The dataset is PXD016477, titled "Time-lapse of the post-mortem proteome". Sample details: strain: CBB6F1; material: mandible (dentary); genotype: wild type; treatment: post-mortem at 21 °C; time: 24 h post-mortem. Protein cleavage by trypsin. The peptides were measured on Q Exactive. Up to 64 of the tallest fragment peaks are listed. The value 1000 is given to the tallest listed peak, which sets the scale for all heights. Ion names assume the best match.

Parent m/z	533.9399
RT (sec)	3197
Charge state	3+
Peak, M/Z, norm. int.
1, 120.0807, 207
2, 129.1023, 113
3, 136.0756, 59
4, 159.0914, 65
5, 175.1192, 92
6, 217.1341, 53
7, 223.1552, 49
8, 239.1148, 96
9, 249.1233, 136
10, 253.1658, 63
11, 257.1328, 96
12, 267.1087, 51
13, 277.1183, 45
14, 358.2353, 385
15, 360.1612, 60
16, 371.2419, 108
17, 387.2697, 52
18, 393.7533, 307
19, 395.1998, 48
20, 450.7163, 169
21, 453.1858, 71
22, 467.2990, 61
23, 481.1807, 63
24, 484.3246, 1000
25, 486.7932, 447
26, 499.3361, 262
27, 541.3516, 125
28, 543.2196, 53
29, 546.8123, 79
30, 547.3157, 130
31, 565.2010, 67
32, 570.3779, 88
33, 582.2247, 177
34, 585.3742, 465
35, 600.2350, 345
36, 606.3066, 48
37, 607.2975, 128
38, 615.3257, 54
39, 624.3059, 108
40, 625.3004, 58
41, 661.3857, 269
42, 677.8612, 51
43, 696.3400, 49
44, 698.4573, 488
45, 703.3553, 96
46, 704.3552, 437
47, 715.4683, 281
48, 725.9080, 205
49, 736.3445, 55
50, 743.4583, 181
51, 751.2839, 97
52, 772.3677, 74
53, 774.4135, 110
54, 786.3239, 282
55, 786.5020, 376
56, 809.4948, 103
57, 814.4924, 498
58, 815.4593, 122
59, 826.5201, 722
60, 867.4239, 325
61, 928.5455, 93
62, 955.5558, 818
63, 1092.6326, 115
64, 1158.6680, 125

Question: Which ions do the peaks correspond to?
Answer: 543.2196 y5, 600.2350 y6 +G, 786.3239 y7 +W, 371.2419 b3 +IRT, 499.3361 b4 +K, 743.4583 b6 +PF, 814.4924 b7 +A, 615.3257 b11++, 239.1148 y2-H2O, 582.2247 y6-H2O, 253.1658 b2-NH3, 715.4683 a6, 786.5020 a7, 120.0807 Imm-F, 159.0914 Imm-W

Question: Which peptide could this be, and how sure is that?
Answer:
#1 IRTKPFAWGDGNHT, probability 0.99

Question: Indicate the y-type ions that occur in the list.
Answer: y5, y6 and y7.

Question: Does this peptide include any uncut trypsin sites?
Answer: Yes, 1: after R2.

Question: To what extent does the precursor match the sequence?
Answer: We calculate m/z 533.9391, so the error is +1.6 ppm.

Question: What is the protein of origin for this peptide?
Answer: Cytochrome c oxidase subunit 6A2, mitochondrial (Cox6a2, P43023), residues 67 to 80.